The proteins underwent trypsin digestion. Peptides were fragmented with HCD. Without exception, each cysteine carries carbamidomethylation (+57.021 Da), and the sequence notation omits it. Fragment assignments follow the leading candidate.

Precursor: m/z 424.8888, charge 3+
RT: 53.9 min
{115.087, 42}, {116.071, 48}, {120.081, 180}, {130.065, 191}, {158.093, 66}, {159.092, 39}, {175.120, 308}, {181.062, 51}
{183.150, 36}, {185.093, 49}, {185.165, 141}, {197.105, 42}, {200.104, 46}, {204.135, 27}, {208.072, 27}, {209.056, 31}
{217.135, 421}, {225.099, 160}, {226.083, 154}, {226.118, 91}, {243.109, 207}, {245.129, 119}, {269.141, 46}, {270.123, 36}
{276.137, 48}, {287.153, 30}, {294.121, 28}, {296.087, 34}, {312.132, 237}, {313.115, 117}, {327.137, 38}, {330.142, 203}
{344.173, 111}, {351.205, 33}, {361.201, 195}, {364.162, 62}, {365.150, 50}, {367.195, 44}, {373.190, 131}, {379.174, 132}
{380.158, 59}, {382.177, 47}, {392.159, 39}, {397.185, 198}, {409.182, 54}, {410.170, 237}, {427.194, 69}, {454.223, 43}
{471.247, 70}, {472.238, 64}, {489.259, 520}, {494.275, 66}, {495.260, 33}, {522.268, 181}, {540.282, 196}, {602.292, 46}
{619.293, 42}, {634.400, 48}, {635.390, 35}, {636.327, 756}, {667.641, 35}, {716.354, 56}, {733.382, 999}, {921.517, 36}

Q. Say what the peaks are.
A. y(1) = 175.120, y(2) = 361.201, y(3) = 489.259, y(3) 2+ = 245.129, y(4) = 636.327, y(5) = 733.382, y(5) 2+ = 367.195, b(2) = 243.109, b(3) = 330.142, b(4) = 427.194, b(5) = 540.282, y(1)-NH3 = 158.093, y(2)-NH3 = 344.173, y(3)-H2O = 471.247, y(3)-NH3 = 472.238, y(4)-NH3 = 619.293, y(5)-NH3 = 716.354, b(2)-H2O = 225.099, b(2)-NH3 = 226.083, b(3)-H2O = 312.132, b(3)-NH3 = 313.115, b(4)-H2O = 409.182, b(4)-NH3 = 410.170, b(5)-H2O = 522.268, internal-SP = 185.093, internal-FQ = 276.137, internal-PFQ = 373.190, imm. F = 120.081, imm. W = 159.092

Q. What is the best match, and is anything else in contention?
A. QNSPLPFQWR 99%